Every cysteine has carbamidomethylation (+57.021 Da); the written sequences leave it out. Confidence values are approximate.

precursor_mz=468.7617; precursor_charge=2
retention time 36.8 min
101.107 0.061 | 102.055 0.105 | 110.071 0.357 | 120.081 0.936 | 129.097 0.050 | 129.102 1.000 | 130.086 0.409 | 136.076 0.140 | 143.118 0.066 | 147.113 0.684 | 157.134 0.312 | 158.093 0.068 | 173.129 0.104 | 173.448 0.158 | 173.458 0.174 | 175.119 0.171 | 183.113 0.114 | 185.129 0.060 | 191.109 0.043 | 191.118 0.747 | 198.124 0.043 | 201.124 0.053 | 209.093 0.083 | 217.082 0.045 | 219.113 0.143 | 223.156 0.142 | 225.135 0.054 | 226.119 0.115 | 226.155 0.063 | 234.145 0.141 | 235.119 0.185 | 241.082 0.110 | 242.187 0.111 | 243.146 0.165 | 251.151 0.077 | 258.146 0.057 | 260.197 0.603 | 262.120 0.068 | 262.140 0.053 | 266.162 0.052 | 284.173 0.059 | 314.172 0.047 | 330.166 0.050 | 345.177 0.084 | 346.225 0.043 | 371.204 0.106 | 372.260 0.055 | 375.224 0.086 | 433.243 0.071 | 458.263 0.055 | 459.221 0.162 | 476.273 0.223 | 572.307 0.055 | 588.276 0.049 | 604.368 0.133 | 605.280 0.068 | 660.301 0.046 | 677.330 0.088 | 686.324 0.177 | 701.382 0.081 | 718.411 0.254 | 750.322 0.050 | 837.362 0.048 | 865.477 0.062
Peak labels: 101.107 is imm(K), 120.081 is imm(F), 129.102 is y1-H2O, 130.086 is y1-NH3, 147.113 is y1, 191.118 is a2, 217.082 is internal TD, 219.113 is b2, 242.187 is y2-H2O, 243.146 is internal NK, 260.197 is y2, 262.120 is internal FN, 330.166 is internal TDL, 345.177 is internal KTD, 375.224 is y3, 433.243 is y7 2+, 458.263 is y4-H2O, 459.221 is internal NKTD, 476.273 is y4, 604.368 is y5, 660.301 is b6-NH3, 677.330 is b6, 701.382 is y6-NH3, 718.411 is y6, 865.477 is y7
Sequence: AFNKTDLK
ID confidence: 99%
Runners-up: none in contention
Modifications: none | Chemical formula: C42H69N11O13 | Theoretical neutral mass: 935.5076 Da | Mass error: +1.3 ppm | Bonds covered: 7 of 7 | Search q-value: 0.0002 | Protein match: Acetyl-CoA C-acetyltransferase (atoB, D5RE94) | Observed mass: 935.509 Da | Order not shown by the fragments: none

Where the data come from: The sample analysed here came from Fusobacterium nucleatum subsp. nucleatum ATCC 23726. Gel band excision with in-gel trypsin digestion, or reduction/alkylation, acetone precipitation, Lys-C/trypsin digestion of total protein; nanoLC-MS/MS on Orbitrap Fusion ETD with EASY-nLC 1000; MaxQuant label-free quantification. Sample details: strain: ATCC 23726; material: cells; genome: NZ_CP028109.1. Enzyme used for proteolysis: trypsin. Instrument used: Orbitrap Fusion. Fragmentation used: HCD.